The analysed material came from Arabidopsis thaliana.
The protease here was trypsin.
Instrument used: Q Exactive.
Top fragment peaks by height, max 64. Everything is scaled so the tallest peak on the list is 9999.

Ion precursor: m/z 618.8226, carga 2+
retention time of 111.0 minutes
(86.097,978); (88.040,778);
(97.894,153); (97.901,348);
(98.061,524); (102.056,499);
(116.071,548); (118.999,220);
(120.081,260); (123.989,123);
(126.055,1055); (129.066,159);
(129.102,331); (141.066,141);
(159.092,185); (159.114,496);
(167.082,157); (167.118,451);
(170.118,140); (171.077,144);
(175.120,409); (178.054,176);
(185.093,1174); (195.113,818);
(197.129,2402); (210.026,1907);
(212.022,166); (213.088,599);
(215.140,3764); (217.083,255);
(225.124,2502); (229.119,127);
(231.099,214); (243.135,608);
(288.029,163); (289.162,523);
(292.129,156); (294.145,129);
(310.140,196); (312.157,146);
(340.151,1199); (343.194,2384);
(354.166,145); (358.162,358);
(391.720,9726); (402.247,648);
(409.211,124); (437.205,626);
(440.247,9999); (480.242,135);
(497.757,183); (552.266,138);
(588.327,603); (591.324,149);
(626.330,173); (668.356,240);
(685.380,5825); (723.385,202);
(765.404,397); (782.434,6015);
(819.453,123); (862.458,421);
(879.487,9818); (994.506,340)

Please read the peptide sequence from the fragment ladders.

The precursor m/z of 618.8226 at charge 2+ translates to a neutral mass of 1235.631 Da.

y-ion ladder, read starting at the C-terminus, from H2O plus a proton (19.018):
y1 175.120: +156.102 = R
y2 289.162: +114.042 = N
y3 402.247: +113.085 = L/I
y4 588.327: +186.080 = W
y5 685.380: +97.053 = P
y6 782.434: +97.054 = P
y7 879.487: +97.053 = P
y8 994.506: +115.019 = D
Gap from the last y ion to MH+: 242.13 = perhaps E + L/I, or K + N (order unknown)

Series: b; read from: N-terminus; start: a proton (1.007):
b2 243.135: +242.128 = perhaps E + L/I, or K + N (order unknown)
b3 358.162: +115.027 = D
b5 552.266: +194.104 = a gap consistent with P + P

Putting the steps together: [gap 242.128]DPPPWLNR. This is not a full sequence. I and L are not distinguished.

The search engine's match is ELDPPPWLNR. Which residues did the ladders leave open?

EL accounts for the 242.128 gap (calc. 242.127).
Its calculated mass is 1235.630 Da, and the precursor gives 1235.631.

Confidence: 99%
Matched peaks: 86.097 (Imm-L/I) | 88.040 (Imm-D) | 102.056 (a_1) | 159.092 (Imm-W) | 167.118 (PP-CO internal) | 175.120 (y_1) | 185.093 (DP-CO internal) | 195.113 (PP internal) | 213.088 (DP internal) | 215.140 (a_2) | 225.124 (b_2-H2O) | 229.119 (LD internal) | 243.135 (b_2) | 289.162 (y_2) | 310.140 (DPP internal) | 340.151 (b_3-H2O) | 343.194 (y_5 2+) | 358.162 (b_3) | 391.720 (y_6 2+) | 402.247 (y_3) | 437.205 (b_4-H2O) | 440.247 (y_7 2+) | 497.757 (y_8 2+) | 552.266 (b_5) | 588.327 (y_4) | 668.356 (y_5-NH3) | 685.380 (y_5) | 765.404 (y_6-NH3) | 782.434 (y_6) | 862.458 (y_7-NH3) | 879.487 (y_7) | 994.506 (y_8)